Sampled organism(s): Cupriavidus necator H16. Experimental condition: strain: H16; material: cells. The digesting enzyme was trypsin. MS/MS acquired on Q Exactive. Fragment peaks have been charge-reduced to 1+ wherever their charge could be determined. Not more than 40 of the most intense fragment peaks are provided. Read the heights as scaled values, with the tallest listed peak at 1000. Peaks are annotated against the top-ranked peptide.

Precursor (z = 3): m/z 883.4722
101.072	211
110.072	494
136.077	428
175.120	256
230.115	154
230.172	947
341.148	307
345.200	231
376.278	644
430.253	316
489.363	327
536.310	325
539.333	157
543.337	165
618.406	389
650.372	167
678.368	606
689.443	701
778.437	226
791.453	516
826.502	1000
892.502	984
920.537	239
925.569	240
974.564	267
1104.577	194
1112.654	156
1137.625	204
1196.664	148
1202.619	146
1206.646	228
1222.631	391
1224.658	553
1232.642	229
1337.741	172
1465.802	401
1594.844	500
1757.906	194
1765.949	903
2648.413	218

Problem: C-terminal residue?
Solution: The residue is lysine (K).

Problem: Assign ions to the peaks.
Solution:
376.278	y1
489.363	y2
618.406	y3
689.443	y4
826.502	y5
925.569	y6
345.200	b1
678.368	b4
791.453	b5
892.502	b6
1104.577	b8
1232.642	b9
650.372	a4
2648.413	prec
341.148	int. PDQ
101.072	imm. Q
110.072	imm. H
136.077	imm. Y
230.172	intact tag

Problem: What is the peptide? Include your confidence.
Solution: (+229.16)-DLGYITPDQYEQAVHAELK(+229.16), probability 99%